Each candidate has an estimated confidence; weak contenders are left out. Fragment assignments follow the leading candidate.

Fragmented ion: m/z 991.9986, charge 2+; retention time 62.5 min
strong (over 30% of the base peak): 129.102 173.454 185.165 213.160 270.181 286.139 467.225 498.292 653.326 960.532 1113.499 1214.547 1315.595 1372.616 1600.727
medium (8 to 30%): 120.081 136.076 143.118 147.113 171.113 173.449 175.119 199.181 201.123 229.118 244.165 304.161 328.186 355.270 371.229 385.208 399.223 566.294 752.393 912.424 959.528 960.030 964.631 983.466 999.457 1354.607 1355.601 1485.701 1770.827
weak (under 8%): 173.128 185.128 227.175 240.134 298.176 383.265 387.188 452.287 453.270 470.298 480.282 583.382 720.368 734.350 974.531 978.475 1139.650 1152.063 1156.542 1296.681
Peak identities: y1 +R 175.119; y2 +E 304.161; y3 +Y 467.225; y4 +V 566.294; y5 +S 653.326; y6 +V 752.393; y7 +C(cam) 912.424; y8 +S 999.457; y9 +N 1113.499; y10 +T 1214.547; y11 +T 1315.595; y12 +G 1372.616; y13 +L 1485.701; y14 +D 1600.727; y16 +GI 1770.827; b2 +VI 213.160; b3 +G 270.181; b4 +I 383.265; b5 +D 498.292; y12-18 1354.607; y12-17 1355.601; y13-18^2+ 734.350; b5-18 480.282; a2 185.165; a4 355.270; a5 470.298; internal IG-28 143.118; internal IG 171.113; internal ID-28 201.123; internal ID 229.118; internal GID 286.139; internal DLGT 387.188; internal IGID 399.223; immonium Y 136.076
Putative IDs:
1. VIGIDLGTTNSC(cam)VSVYER | 99%
Molecular formula: C84H139N23O30S | Monoisotopic mass: 1981.9779 Da | Mass error: +2.4 ppm | Explained intensity: 70% | Cleavages seen: 16 of 17 | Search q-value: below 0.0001 | Protein's organism: Sulfurospirillum multivorans | Precursor neutral mass: 1981.983 Da | Order not fixed by the main ion series: V1-I2

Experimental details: The study covers Sulfurospirillum multivorans and Sulfurospirillum cavolei NBRC 109482. Experimental condition: material: cells; extract: crude extract, short SDS gel cleanup. Digest: trypsin. Fragmentation: HCD; instrument: Orbitrap Fusion.